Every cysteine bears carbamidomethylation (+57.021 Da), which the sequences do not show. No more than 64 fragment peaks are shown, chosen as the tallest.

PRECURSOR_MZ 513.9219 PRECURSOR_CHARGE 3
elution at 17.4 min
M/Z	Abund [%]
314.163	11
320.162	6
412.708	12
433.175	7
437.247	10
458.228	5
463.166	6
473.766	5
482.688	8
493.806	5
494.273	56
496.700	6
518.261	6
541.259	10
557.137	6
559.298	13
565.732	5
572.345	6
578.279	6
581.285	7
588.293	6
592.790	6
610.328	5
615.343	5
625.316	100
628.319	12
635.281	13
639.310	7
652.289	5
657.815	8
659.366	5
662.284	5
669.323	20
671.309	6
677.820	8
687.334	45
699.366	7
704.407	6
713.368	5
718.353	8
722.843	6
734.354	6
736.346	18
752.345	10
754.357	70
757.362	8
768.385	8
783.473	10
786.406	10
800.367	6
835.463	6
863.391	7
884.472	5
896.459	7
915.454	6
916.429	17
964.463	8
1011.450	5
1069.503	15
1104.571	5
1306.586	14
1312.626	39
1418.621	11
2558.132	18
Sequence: NLDKSEVEMGYVR
Estimated probability: 99%
PTMs: none; Precursor mass error: +2.6 ppm; Matched intensity: 54%; Backbone bonds with an ion: 8 of 12; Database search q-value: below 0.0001; Neutral mass: 1538.744 Da
Explained peaks: y3 at 437.247, y4 at 494.273, y5 at 625.316, y6 at 754.357, y9 at 1069.503, y11 at 1312.626, y12++ at 713.368, b6 at 687.334, b7 at 786.406, b8 at 915.454, b8++ at 458.228, y6-H2O at 736.346, y8-H2O at 964.463, b5-NH3 at 541.259, b6-H2O at 669.323, b7-H2O at 768.385, internal GYV at 320.162

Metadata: Sample species: Phytophthora nicotianae. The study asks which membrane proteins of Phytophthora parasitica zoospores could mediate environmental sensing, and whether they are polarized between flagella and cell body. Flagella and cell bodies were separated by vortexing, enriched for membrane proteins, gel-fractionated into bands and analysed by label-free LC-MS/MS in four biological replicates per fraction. The sample: material: zoospore flagella membrane fraction; time: zoospore stage; medium: V8 liquid medium, then 2% water agar for 7 days, zoospores released in water; extract: membrane-enriched (Mem-PER), SDS-PAGE gel band in-gel tryptic digest. Proteolytic enzyme: trypsin. Mass spectrometer used: timsTOF Pro.